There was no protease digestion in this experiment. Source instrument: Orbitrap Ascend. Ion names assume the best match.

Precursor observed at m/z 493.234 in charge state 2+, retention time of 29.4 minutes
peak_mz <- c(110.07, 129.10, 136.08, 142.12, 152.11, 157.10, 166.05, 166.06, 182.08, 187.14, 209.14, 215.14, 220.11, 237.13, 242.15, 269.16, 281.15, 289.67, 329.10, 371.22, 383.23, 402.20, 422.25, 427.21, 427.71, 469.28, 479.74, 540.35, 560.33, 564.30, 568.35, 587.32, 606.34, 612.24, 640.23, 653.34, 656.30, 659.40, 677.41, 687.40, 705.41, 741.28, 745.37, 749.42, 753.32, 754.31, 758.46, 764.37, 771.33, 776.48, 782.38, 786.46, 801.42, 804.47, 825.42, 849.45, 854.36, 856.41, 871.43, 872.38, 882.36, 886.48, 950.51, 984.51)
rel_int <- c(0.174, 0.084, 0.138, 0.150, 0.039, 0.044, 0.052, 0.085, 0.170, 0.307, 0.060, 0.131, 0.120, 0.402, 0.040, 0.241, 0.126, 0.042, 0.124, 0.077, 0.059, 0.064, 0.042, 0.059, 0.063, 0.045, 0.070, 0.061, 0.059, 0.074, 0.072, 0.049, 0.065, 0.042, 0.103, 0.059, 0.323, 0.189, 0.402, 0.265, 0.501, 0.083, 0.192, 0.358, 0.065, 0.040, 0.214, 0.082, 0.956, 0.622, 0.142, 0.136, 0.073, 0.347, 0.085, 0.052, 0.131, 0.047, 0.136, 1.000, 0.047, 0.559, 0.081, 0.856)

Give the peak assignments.
  269.16 y2+ +HL
  656.30 y6+
  771.33 y7+ +D
  872.38 y8+ +T
  215.14 b2+ +IT
  854.36 b8+
  753.32 y7-H2O+
  754.31 y7-NH3+
  187.14 a2+
  110.07 imm. H

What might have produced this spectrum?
{"ITDGNSEHL": "99%"}
Likely also present: VHGKPSVVY (2+), giving y1+ 182.08, b2+ 237.13, y2+ 281.15, b4+ 422.25, y5+ 564.30, b6+ 606.34, b7+ 705.41, y7+ 749.42, b8+ 804.47, y8+ 886.48